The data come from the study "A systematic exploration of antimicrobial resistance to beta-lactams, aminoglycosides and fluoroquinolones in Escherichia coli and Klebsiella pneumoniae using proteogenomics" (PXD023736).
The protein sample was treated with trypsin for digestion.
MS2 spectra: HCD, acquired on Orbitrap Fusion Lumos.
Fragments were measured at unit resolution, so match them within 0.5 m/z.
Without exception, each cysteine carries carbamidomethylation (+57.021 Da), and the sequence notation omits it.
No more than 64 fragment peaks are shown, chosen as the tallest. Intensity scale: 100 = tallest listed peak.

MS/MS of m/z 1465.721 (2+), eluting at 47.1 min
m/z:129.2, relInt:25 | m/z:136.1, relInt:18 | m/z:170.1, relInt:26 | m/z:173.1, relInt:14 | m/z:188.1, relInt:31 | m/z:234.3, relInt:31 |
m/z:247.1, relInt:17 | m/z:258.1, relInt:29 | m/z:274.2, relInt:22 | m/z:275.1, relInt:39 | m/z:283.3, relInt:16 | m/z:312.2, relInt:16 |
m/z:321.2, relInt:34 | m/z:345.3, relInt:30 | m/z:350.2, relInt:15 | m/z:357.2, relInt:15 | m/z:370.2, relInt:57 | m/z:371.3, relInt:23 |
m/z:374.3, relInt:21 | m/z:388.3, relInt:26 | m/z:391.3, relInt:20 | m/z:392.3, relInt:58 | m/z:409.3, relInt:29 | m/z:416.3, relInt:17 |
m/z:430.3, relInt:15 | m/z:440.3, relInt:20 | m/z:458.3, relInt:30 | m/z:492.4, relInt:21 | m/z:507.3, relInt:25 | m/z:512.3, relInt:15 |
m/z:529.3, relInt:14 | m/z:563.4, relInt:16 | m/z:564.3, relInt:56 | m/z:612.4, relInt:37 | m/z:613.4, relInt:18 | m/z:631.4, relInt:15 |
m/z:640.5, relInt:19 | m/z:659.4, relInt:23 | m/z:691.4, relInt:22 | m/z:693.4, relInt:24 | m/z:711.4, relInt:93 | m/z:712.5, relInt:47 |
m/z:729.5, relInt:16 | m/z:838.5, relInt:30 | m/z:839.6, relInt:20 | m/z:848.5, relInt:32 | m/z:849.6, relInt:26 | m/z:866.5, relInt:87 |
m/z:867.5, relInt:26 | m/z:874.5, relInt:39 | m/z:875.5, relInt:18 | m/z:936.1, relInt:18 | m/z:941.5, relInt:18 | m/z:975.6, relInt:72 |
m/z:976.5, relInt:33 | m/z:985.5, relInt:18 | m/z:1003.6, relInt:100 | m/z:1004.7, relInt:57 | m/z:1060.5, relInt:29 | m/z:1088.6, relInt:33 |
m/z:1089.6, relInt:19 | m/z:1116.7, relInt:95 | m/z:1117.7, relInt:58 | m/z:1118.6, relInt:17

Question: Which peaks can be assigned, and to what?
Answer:
mz,ion
1003.6,b10+
1116.7,b11+
711.4,y7+
866.5,b9+
975.6,a10+
1117.7,b11+ isotope
392.3,y4+
1004.7,b10+ isotope
564.3,y6+
712.5,y7+ isotope
874.5,y8+
612.4,b7-H2O+
321.2,y3+
1088.6,a11+
848.5,b9-H2O+
234.3,y2+
458.3,b5+
838.5,a9+
345.3,b4+
1060.5,y9+
867.5,b9+ isotope
507.3,y5+
129.2,y1-H2O+
693.4,y7-H2O+
374.3,y4-H2O+
440.3,b5-H2O+
136.1,imm. Y
936.1,b18++
985.5,b10-H2O+
613.4,b7-H2O+ isotope
875.5,y8+ isotope
729.5,b8+
430.3,a5+
173.1,b2+
529.3,b6+

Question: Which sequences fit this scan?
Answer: {"ATGDIATVHHLPPTLM[Oxidation]AQWYFGDASSK": "90%"}